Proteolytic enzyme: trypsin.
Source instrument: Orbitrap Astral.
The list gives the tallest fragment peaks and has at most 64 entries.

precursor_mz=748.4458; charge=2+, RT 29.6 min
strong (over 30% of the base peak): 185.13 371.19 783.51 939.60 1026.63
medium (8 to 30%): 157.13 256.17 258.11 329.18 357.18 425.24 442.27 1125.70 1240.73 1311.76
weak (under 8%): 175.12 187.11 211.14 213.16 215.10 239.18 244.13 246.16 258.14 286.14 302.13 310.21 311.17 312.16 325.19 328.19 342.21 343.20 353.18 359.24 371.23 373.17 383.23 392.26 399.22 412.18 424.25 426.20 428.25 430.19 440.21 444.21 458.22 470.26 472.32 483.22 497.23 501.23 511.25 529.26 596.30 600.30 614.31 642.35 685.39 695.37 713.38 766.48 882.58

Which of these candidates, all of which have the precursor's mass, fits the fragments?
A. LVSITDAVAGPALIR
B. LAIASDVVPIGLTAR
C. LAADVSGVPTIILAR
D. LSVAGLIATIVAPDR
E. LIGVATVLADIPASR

Choose C, LAADVSGVPTIILAR. The b and y ion matches total 3 for A, 4 for B, 18 for C, 4 for D and 1 for E.

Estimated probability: 0.99
Labelled peaks: y1 (175.12); y2 (246.16); y3 (359.24); y4 (472.32); y7 (783.51); y7++ (392.26); y8 (882.58); y9 (939.60); y10 (1026.63); y11 (1125.70); y12 (1240.73); y13 (1311.76); b2 (185.13); b3 (256.17); b4 (371.19); b5 (470.26); b7 (614.31); b8 (713.38); y3-NH3 (342.21); y7-NH3 (766.48); b4-H2O (353.18); b7-H2O (596.30); b8-H2O (695.37); a2 (157.13); a4 (343.20); a5 (442.27); a8 (685.39); internal-VS (187.11); internal-DV (215.10); internal-VSG (244.13); internal-AAD (258.11); internal-ADV (286.14); internal-DVS (302.13); internal-AADV (357.18); internal-ADVS (373.17)